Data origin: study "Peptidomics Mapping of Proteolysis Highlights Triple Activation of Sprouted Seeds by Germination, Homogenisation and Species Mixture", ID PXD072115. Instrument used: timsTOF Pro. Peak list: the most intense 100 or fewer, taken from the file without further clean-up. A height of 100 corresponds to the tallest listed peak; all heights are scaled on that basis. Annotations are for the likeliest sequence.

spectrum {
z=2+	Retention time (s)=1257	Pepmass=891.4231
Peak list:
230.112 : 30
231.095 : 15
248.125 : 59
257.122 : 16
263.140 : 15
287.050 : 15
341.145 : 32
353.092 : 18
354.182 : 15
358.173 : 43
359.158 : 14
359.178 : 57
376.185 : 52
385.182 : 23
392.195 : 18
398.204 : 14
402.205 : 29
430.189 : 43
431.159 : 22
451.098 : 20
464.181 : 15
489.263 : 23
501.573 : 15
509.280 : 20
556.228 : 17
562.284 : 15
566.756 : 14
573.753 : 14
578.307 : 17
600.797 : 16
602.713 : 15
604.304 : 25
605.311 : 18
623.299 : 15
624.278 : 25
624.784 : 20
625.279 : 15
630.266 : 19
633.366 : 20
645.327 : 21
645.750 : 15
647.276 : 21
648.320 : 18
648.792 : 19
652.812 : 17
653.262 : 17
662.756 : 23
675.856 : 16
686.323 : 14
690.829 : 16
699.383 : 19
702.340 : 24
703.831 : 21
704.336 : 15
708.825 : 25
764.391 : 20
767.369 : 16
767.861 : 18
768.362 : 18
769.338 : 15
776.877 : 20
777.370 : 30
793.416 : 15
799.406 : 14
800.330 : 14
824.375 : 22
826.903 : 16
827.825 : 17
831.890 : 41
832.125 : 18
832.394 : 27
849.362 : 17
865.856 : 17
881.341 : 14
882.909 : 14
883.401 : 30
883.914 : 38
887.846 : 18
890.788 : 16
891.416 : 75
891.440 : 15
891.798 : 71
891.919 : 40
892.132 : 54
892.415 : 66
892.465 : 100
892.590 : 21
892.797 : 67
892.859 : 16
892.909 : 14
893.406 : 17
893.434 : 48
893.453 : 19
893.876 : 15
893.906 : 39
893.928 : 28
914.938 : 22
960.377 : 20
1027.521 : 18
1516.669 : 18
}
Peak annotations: y2 at 248.125; y3 at 376.185; y4 at 489.263; y7 at 764.391; y16(2+) at 826.903; b2 at 231.095; b4 at 430.189; b7 at 702.340; b12(2+) at 573.753; b13(2+) at 647.276; b14(2+) at 703.831; b15(2+) at 767.861; b16(2+) at 831.890; y2-18 at 230.112; y3-18 at 358.173; y3-17 at 359.158; y15-18(2+) at 767.369; b6-18 at 556.228; b8-17 at 800.330; b15-18 at 1516.669; precursor-17(2+) at 882.909; precursor(2+) at 891.416; b14(2+) M+1 at 704.336; b15(2+) M+1 at 768.362; b16(2+) M+1 at 832.394; precursor(2+) M+1 at 891.919; precursor(2+) M+2 at 892.415
Proposed peptides:
1. ETAQSGKDNSAGFLQQT 95%
Modifications: none; Formula: C73H116N22O30; Theoretical neutral mass: 1780.8228 Da; Matched intensity: 32%; Bond coverage: 10 of 16; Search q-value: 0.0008; Precursor neutral mass: 1780.832 Da; Cleavage: one end was not made by the enzyme